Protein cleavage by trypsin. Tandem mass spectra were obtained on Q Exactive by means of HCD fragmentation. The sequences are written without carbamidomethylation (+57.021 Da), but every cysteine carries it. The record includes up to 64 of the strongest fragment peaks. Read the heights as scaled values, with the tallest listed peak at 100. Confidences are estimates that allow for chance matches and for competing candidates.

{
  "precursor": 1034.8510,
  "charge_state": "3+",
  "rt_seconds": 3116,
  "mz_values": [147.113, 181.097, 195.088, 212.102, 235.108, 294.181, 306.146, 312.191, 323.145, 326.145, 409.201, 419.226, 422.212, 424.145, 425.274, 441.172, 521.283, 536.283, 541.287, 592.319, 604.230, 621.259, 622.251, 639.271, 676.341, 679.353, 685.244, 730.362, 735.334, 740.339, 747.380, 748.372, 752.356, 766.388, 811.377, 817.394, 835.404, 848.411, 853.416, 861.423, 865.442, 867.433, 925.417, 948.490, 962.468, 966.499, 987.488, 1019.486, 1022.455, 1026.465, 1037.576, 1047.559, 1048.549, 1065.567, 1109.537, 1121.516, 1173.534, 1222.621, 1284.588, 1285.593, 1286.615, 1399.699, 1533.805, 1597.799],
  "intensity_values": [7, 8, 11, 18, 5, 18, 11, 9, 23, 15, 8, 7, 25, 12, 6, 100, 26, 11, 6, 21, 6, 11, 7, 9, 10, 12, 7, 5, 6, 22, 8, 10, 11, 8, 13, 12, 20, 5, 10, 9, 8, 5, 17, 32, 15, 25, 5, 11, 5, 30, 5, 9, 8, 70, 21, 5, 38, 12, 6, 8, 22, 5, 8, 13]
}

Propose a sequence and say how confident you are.
1) GHQVVASSSLVPNNDPTLLFTNAGM[+15.9949]NQFK (0.99)

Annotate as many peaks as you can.
147.113 y1
195.088 b2
212.102 internal-PN
294.181 y2
312.191 internal-PTL
323.145 b3
326.145 internal-PNN
422.212 b4
425.274 internal-PTLL
441.172 internal-PNND
521.283 b5
536.283 y4
592.319 b6
639.271 internal-PNNDPT
676.341 y6-CH4SO
679.353 b7
740.339 y6
747.380 y7-CH4SO
748.372 b8-H2O
766.388 b8
811.377 y7
835.404 b9-H2O
848.411 y15-NH3²⁺
853.416 b9
861.423 y8-CH4SO
925.417 y8
948.490 b10-H2O
962.468 y9-CH4SO
966.499 b10
987.488 y18-CH4SO²⁺
1019.486 y18²⁺
1026.465 y9
1037.576 a11
1047.559 b11-H2O
1048.549 b11-NH3
1065.567 b11
1109.537 y10-CH4SO
1173.534 y10
1222.621 y11-CH4SO
1286.615 y11
1399.699 y12
1533.805 y14-CH4SO
1597.799 y14